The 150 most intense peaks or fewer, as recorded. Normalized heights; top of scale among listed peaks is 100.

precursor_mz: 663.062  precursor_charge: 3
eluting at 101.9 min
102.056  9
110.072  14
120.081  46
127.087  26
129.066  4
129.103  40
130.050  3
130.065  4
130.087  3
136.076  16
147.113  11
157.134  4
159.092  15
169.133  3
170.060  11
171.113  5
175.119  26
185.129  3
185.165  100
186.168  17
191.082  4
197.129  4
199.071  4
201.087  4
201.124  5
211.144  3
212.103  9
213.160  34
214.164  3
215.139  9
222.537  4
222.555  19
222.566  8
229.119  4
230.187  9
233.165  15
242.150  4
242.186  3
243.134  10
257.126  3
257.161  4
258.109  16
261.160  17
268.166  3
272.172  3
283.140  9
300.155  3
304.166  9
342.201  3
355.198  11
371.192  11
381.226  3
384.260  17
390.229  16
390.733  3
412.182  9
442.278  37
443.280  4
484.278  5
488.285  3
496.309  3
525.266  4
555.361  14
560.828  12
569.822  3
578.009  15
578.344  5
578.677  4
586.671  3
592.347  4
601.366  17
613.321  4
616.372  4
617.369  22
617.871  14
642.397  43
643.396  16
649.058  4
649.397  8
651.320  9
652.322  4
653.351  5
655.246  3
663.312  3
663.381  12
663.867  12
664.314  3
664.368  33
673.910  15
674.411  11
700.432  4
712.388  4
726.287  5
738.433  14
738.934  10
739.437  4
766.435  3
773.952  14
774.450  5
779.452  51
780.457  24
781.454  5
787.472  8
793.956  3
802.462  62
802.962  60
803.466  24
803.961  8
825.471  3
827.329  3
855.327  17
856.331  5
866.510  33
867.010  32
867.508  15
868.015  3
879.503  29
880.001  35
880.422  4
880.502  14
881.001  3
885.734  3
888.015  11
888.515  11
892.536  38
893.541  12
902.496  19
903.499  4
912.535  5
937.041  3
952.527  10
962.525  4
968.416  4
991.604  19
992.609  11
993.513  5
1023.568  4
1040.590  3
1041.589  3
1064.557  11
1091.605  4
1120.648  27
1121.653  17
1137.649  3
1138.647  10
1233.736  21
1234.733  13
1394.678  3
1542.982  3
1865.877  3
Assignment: VIK[Carbamyl]GAEILEVLHSLPAVR
Estimated probability: 60%
Not ruled out: [Carbamyl]-VIKGAEILEVLHSLPAVR (prob. 40%)
From protein: 26S proteasome non-ATPase regulatory subunit 6 (PSMD6, Q15008) | Position in protein: 240-257 | Observed mass: 1986.164 Da
Labelled peaks for the leading candidate: 102.056 (imm(E)); 110.072 (imm(H)); 129.066 (int(GA)); 171.113 (int(AV)); 175.119 (y1); 185.165 (a2); 186.168 (a2+i); 201.087 (int(AE)); 201.124 (int(SL)); 211.144 (int(LP)); 213.160 (b2); 214.164 (b2+i); 215.139 (int(EI-28)); 229.119 (int(EV)); 243.134 (int(EI)); 257.161 (y2-17); 258.109 (int(GAE)); 268.166 (int(PAV)); 342.201 (int(LEV)); 371.192 (int(GAEI)); 381.226 (y7-18^2); 384.260 (b3); 390.229 (y7^2); 390.733 (y7^2+i); 442.278 (y4); 443.280 (y4+i); 496.309 (y9^2); 555.361 (y5); 560.828 (y10^2); 592.347 (y16^3); 617.369 (y11^2); 617.871 (y11^2+i); 642.397 (y6); 643.396 (y6+i); 673.910 (y12^2); 674.411 (y12^2+i); 738.433 (y13^2); 738.934 (y13^2+i); 739.437 (y13^2+2i); 773.952 (y14^2); 774.450 (y14^2+i); 779.452 (y7); 780.457 (y7+i); 781.454 (y7+2i); 793.956 (y15-17^2); 802.462 (y15^2); 802.962 (y15^2+i); 803.466 (y15^2+2i); 803.961 (y15^2+3i); 879.503 (y16-17^2); 880.001 (y16-17^2+i); 880.502 (y16-17^2+2i); 881.001 (y16-17^2+3i); 888.015 (y16^2); 888.515 (y16^2+i); 892.536 (y8); 893.541 (y8+i); 991.604 (y9); 992.609 (y9+i); 1120.648 (y10); 1121.653 (y10+i); 1233.736 (y11); 1234.733 (y11+i)

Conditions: Sample organism: Homo sapiens. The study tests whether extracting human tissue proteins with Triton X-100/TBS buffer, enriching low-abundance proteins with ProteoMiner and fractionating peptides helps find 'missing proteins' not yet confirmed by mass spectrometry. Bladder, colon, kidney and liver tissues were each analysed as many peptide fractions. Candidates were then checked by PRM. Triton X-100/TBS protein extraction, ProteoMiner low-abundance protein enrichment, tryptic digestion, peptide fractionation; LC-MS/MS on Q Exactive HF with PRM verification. Enzyme: trypsin. Fragmentation method: HCD.